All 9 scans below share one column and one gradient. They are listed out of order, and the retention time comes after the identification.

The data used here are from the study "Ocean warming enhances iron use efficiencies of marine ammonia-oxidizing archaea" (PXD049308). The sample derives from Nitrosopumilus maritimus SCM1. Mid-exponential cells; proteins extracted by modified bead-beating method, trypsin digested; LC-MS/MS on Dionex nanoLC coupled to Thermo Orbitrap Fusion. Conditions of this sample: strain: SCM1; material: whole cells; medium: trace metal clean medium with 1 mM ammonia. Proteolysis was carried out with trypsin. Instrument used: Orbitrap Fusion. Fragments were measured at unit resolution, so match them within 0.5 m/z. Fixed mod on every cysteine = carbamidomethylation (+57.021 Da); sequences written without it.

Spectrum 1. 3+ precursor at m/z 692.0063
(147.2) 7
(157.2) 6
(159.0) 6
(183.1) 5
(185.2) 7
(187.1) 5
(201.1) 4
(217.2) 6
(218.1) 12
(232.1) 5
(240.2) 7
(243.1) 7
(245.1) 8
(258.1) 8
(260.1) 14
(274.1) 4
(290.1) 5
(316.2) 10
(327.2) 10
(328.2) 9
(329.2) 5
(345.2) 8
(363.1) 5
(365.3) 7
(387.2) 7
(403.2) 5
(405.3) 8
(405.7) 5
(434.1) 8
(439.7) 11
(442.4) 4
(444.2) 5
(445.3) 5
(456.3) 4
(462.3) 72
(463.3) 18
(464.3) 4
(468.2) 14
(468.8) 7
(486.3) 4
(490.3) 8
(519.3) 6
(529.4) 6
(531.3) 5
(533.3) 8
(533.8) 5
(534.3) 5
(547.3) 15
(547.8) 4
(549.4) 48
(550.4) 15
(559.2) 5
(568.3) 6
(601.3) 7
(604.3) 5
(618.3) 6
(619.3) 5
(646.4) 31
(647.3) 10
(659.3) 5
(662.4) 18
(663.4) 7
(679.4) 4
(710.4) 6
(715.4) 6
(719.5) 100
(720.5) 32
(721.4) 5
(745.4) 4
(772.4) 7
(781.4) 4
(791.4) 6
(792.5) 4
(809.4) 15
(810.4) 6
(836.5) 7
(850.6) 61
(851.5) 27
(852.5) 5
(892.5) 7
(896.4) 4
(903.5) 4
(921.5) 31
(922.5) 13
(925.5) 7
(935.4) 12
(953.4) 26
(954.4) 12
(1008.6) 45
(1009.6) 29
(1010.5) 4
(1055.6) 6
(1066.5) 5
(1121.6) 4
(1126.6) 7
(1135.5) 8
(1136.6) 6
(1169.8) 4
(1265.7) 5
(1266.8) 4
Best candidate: VCSDALYSGLSAMGLSPFAK
Confidence: 99%
Peak assignments:
mz,ion
147.2,y1
201.1,y2-NH3
218.1,y2
260.1,b2
365.3,y3
405.3,b7++
434.1,a4
462.3,y4
463.3,y4 13C
531.3,y5-H2O
533.3,b5
533.8,b10++
549.4,y5
550.4,y5 13C
646.4,b6
647.3,b6 13C
662.4,y6
663.4,y6 13C
719.5,y7
720.5,y7 13C
791.4,b7-H2O
809.4,b7
810.4,b7 13C
850.6,y8
851.5,y8 13C
896.4,b8
903.5,y9-H2O
921.5,y9
922.5,y9 13C
935.4,b9-H2O
953.4,b9
954.4,b9 13C
1008.6,y10
1009.6,y10 13C
1066.5,b10
1121.6,y11
1135.5,b11-H2O
1136.6,b11-H2O 13C
1265.7,y13
1266.8,y13 13C
Retention time: 48.1 min

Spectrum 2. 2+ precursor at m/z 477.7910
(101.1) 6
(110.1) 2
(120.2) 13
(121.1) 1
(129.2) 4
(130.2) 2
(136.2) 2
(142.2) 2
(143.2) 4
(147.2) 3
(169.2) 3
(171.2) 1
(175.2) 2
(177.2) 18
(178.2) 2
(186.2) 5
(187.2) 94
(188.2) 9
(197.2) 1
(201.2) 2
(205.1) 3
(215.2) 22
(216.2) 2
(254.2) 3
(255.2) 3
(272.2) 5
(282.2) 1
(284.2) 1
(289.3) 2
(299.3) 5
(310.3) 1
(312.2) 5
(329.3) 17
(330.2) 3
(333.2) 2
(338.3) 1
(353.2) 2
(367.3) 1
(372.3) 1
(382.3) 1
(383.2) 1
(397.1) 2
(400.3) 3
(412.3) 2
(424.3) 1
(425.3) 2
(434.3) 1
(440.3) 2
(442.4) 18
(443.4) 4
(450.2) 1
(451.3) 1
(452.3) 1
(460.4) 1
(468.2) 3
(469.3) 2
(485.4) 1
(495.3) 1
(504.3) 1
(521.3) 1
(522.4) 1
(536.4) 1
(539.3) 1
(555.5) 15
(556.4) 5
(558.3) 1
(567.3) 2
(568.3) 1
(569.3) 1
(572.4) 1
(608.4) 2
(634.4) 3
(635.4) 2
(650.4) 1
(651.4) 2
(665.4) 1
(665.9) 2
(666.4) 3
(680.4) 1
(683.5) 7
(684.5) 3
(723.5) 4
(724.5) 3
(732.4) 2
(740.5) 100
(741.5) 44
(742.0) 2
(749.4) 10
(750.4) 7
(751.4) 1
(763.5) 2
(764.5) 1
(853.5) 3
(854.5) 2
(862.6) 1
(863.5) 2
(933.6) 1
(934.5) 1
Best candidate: TLGQLLGPR
Confidence: 99%
Peak assignments:
mz,ion
187.2,a2
215.2,b2
312.2,y3-NH3
329.3,y3
400.3,b4
425.3,y4-NH3
442.4,y4
443.4,y4 13C
555.5,y5
556.4,y5 13C
723.5,y7-NH3
740.5,y7
741.5,y7 13C
853.5,y8
Retention time: 24.0 min

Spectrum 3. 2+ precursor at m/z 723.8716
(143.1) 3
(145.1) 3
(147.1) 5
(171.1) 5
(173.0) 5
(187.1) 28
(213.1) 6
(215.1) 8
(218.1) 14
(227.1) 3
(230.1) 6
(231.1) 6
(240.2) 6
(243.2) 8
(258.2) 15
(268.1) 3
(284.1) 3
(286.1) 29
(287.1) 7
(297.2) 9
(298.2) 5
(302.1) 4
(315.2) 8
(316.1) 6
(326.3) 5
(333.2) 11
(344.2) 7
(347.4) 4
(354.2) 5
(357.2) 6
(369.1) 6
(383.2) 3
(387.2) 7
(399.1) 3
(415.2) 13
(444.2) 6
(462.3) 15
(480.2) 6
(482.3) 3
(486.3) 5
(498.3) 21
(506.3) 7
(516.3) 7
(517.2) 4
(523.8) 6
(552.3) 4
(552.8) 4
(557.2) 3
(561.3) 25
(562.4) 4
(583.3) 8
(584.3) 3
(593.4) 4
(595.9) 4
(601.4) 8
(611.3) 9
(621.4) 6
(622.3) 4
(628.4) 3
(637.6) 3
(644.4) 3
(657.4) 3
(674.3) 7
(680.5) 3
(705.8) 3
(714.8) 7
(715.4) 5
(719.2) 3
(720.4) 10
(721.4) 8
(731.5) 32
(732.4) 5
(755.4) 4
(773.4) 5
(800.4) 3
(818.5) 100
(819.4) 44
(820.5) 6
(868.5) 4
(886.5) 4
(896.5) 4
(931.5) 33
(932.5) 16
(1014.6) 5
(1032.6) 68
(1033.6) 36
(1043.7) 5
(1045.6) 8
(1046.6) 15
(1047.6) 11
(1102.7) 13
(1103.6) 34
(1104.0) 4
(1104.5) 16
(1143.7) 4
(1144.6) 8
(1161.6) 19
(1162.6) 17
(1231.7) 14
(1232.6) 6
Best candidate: DGLETISGIVEDAK
Confidence: 99%
Peak assignments:
mz,ion
145.1,a2
147.1,y1
173.0,b2
218.1,y2
258.2,a3
268.1,b3-H2O
286.1,b3
315.2,y3-H2O
333.2,y3
387.2,a4
415.2,b4
444.2,y4-H2O
462.3,y4
498.3,b5-H2O
516.3,b5
561.3,y5
562.4,y5 13C
601.4,a6
611.3,b6-H2O
674.3,y6
731.5,y7
732.4,y7 13C
755.4,b8-H2O
773.4,b8
800.4,y8-H2O
818.5,y8
819.4,y8 13C
868.5,b9-H2O
886.5,b9
931.5,y9
932.5,y9 13C
1014.6,y10-H2O
1032.6,y10
1033.6,y10 13C
1143.7,y11-H2O
1144.6,y11-NH3
1161.6,y11
1162.6,y11 13C
Retention time: 38.0 min

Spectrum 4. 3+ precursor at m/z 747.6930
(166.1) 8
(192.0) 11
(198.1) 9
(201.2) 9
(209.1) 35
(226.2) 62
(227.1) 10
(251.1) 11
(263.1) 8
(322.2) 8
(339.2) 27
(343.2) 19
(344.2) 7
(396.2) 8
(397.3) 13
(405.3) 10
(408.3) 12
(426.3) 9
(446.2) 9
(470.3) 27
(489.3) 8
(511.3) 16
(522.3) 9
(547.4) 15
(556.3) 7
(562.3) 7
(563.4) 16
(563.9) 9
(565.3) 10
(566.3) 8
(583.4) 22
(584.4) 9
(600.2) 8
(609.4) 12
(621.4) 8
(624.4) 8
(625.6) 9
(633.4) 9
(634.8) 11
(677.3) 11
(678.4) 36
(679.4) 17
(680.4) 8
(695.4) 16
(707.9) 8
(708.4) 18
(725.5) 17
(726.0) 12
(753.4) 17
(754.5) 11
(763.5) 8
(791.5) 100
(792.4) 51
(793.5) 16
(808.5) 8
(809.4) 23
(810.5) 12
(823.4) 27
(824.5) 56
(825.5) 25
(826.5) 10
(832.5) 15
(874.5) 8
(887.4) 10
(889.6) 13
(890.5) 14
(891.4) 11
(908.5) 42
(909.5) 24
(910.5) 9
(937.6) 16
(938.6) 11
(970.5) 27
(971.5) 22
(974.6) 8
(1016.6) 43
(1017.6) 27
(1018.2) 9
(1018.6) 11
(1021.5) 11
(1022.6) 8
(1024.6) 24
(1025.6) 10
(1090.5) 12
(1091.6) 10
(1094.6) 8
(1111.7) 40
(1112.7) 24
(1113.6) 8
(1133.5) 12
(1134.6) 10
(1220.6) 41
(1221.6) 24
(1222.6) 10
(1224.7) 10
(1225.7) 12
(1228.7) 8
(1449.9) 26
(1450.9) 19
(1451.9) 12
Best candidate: ENTHNVNVISYFDSVNNFK
Confidence: 99%
Peak assignments:
mz,ion
226.2,b2-H2O
396.2,b7-H2O++
405.3,b7++
408.3,y3
511.3,b9++
522.3,y4
621.4,y5
677.3,b6-H2O
695.4,b6
708.4,y6
809.4,b7
810.5,b7 13C
823.4,y7
890.5,b8-H2O
908.5,b8
909.5,b8 13C
970.5,y8
974.6,b17++
1021.5,b9
1022.6,b9 13C
1133.5,y9
1134.6,y9 13C
1220.6,y10
1221.6,y10 13C
Retention time: 40.5 min

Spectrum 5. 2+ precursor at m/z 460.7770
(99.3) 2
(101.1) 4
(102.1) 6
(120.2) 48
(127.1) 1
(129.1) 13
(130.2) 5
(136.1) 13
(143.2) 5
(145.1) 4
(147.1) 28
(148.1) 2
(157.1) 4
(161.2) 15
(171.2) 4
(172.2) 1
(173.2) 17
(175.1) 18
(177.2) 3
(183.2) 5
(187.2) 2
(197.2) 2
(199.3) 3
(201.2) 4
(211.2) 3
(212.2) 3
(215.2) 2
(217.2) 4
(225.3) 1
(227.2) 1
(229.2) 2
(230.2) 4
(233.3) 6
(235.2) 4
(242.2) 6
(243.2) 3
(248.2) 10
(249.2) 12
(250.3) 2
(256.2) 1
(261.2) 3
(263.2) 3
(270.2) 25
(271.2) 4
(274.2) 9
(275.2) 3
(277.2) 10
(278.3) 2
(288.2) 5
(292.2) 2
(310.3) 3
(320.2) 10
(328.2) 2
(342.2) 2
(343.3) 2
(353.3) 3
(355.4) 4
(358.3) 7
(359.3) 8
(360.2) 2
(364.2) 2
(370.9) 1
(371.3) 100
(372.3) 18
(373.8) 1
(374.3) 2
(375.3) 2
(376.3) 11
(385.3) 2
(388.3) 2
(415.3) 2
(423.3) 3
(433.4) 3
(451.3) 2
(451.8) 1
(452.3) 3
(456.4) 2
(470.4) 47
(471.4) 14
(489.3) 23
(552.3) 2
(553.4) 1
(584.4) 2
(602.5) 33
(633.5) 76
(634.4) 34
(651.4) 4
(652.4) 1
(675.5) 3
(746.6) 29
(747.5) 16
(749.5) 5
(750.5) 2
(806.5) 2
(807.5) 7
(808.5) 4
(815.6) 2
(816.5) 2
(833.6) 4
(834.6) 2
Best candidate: LGVVEIYK
Confidence: 99%
Peak assignments:
mz,ion
129.1,y1-H2O
136.1,immonium Y
143.2,a2
147.1,y1
171.2,b2
242.2,a3
270.2,b3
310.3,y2
423.3,y3
552.3,y4
651.4,y5
652.4,y5 13C
807.5,y7
808.5,y7 13C
Retention time: 21.7 min

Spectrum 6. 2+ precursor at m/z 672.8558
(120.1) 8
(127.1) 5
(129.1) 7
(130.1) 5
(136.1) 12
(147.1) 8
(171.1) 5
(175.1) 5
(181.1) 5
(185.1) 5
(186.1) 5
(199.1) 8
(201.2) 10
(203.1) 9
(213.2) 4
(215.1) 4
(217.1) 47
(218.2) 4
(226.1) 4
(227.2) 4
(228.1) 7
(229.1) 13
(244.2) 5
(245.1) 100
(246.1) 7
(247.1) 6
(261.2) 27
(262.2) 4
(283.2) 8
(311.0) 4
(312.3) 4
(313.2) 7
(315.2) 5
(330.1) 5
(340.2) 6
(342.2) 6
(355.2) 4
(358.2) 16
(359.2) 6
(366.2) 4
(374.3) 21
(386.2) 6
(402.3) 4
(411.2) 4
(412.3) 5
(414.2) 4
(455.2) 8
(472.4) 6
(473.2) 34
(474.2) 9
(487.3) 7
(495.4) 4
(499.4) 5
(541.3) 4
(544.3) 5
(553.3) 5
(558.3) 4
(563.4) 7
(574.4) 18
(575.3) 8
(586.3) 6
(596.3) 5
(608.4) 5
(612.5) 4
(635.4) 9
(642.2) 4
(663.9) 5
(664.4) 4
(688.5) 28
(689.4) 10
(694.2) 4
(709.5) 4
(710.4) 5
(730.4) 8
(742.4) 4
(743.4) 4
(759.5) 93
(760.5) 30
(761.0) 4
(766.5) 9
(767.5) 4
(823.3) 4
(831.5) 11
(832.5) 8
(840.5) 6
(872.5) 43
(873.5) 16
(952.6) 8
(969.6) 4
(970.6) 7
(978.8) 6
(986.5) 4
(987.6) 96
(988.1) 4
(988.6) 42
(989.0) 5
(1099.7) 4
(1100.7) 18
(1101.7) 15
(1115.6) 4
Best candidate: DEIDIANSLLGGK
Confidence: 99%
Peak assignments:
mz,ion
129.1,y1-H2O
147.1,y1
217.1,a2
227.2,b2-H2O
245.1,b2
261.2,y3
330.1,a3
340.2,b3-H2O
358.2,b3
374.3,y4
455.2,b4-H2O
473.2,b4
474.2,b4 13C
487.3,y5
558.3,a5
574.4,y6
575.3,y6 13C
586.3,b5
688.5,y7
689.4,y7 13C
742.4,y8-NH3
759.5,y8
760.5,y8 13C
840.5,b8-H2O
872.5,y9
873.5,y9 13C
969.6,y10-H2O
970.6,y10-NH3
987.6,y10
1100.7,y11
1101.7,y11 13C
Retention time: 38.5 min

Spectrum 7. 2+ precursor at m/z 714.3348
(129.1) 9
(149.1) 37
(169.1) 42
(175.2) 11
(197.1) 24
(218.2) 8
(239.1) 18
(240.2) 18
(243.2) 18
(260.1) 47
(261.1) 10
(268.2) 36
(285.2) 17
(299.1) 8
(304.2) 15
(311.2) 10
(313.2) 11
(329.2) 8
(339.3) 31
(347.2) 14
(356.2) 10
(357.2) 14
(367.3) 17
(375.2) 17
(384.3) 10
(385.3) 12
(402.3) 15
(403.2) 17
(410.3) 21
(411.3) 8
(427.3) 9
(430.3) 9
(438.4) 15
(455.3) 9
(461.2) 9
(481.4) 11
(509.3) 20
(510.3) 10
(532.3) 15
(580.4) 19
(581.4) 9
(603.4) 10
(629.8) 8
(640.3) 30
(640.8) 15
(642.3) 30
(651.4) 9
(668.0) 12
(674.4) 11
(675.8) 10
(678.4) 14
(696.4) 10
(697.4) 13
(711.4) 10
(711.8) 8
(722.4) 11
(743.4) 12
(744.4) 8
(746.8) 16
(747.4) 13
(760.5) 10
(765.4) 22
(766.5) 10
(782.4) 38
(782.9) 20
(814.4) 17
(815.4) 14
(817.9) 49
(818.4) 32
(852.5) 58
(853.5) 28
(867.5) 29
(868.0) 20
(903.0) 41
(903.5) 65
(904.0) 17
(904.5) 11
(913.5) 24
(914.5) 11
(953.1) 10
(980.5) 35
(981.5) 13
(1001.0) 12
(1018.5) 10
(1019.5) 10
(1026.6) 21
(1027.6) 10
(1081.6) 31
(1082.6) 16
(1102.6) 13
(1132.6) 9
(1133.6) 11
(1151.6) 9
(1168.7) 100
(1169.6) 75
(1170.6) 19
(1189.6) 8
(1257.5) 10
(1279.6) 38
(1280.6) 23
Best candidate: MQSTQSSFENLR
Confidence: 99%
Peak assignments:
mz,ion
175.2,y1
243.2,b2-NH3
260.1,b2
329.2,b3-H2O
347.2,b3
384.3,y3-H2O
385.3,y3-NH3
402.3,y3
430.3,b4-H2O
678.4,y5
765.4,y6
766.5,y6 13C
852.5,y7
853.5,y7 13C
980.5,y8
981.5,y8 13C
1026.6,b9
1027.6,b9 13C
1081.6,y9
1082.6,y9 13C
1151.6,y10-NH3
1168.7,y10
1169.6,y10 13C
1279.6,y11-NH3
1280.6,y11-NH3 13C
Retention time: 16.4 min

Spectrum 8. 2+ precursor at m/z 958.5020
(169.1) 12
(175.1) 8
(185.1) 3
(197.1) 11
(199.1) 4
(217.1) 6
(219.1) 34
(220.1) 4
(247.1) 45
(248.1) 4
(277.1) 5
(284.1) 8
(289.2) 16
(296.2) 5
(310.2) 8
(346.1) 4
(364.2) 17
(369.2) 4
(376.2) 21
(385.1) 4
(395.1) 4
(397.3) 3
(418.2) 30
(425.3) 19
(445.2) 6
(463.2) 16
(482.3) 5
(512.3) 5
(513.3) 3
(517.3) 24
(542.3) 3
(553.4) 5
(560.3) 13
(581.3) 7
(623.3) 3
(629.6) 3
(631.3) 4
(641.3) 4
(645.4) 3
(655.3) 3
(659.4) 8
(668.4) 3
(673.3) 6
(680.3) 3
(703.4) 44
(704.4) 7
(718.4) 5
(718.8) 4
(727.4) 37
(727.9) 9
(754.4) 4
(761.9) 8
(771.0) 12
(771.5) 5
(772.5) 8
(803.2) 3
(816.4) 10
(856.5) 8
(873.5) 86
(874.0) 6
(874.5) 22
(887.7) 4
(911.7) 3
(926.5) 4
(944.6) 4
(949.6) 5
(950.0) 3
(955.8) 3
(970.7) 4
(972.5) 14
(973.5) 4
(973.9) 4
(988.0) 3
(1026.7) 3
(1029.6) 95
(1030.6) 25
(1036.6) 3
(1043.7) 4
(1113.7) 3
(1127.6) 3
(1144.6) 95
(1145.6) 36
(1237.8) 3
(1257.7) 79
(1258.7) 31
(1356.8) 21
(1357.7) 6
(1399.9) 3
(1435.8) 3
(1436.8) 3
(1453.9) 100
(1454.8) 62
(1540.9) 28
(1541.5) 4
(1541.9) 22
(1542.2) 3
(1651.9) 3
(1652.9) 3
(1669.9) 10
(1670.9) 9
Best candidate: VFESPVLDGVGLWVENR
Confidence: 99%
Peak assignments:
mz,ion
175.1,y1
219.1,a2
247.1,b2
289.2,y2
376.2,b3
418.2,y3
445.2,b4-H2O
463.2,b4
517.3,y4
542.3,b5-H2O
560.3,b5
641.3,b6-H2O
659.4,b6
703.4,y5
704.4,y5 13C
727.4,y13++
754.4,b7-H2O
761.9,y14-H2O++
771.0,y14++
772.5,b7
816.4,y6
856.5,y7-NH3
873.5,y7
926.5,b9-H2O
944.6,b9
949.6,precursor-H2O++
972.5,y8
973.5,y8 13C
1029.6,y9
1030.6,y9 13C
1127.6,y10-NH3
1144.6,y10
1145.6,y10 13C
1257.7,y11
1258.7,y11 13C
1356.8,y12
1357.7,y12 13C
1399.9,b13
1435.8,y13-H2O
1453.9,y13
1454.8,y13 13C
1540.9,y14
1651.9,y15-H2O
1669.9,y15
1670.9,y15 13C
Retention time: 49.8 min

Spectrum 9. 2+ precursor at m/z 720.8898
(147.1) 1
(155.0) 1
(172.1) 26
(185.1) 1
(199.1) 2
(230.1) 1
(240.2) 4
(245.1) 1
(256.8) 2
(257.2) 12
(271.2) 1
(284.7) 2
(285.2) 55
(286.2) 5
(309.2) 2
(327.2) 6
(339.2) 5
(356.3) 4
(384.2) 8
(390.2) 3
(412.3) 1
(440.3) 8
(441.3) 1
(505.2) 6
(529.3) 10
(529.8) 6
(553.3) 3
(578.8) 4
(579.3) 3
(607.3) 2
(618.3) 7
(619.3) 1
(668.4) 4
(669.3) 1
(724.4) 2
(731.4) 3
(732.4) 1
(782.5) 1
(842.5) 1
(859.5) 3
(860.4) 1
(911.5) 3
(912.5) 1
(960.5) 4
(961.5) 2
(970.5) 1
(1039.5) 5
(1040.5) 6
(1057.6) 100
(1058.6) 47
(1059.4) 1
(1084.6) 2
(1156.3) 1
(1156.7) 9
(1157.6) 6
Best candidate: GNIVPTQIIDNEK
Confidence: 99%
Peak assignments:
mz,ion
172.1,b2
257.2,a3
285.2,b3
356.3,a4
384.2,b4
390.2,y3
505.2,y4
529.3,y9++
578.8,y10++
618.3,y5
619.3,y5 13C
731.4,y6
732.4,y6 13C
859.5,y7
860.4,y7 13C
960.5,y8
961.5,y8 13C
1039.5,y9-H2O
1040.5,y9-NH3
1057.6,y9
1058.6,y9 13C
1156.7,y10
1157.6,y10 13C
Retention time: 25.1 min